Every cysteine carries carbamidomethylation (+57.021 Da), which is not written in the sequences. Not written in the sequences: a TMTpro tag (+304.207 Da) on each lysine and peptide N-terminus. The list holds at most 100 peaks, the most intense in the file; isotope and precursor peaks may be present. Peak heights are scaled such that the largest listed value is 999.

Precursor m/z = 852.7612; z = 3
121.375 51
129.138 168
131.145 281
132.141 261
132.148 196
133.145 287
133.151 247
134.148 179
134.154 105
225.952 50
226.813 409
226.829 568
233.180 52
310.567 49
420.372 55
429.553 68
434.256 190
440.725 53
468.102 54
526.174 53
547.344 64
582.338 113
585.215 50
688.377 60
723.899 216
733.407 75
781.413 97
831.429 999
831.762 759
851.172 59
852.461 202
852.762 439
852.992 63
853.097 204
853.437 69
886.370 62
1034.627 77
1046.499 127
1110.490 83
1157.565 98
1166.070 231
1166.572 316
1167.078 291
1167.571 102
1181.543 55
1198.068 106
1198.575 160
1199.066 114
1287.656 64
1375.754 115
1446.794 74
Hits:
1. ELGEM(ox)DDAPDENEALKR (secure, 99%)
Chemical formula: C94[13C]14H176N24[15N]4O40S
Observed mass: 2555.262 Da
Order not fixed by the main ion series: G3-E4, M5-D6, P9-D10, N12-R17
Ion assignments: 129.138: reporter | 131.145: reporter | 132.141: reporter | 132.148: reporter | 133.145: reporter | 133.151: reporter | 134.148: reporter | 134.154: reporter | 434.256: b(1)+ | 547.344: b(2)+ | 582.338: y(7)++ | 585.215: internal PDENE | 688.377: y(9)++ | 723.899: y(10)++ | 733.407: b(4)+ | 781.413: y(11)++ | 831.429: prec-CH4SO+++ | 831.762: prec-CH4SO+++ isotope | 852.762: prec+++ | 853.097: prec+++ isotope | 853.437: prec+++ 2nd isotope | 1034.627: y(6)+ | 1046.499: b(7)-CH4SO+ | 1110.490: b(7)+ | 1181.543: b(8)+ | 1375.754: y(9)+ | 1446.794: y(10)+

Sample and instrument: enzyme=trypsin. Acquired on Orbitrap Fusion Lumos.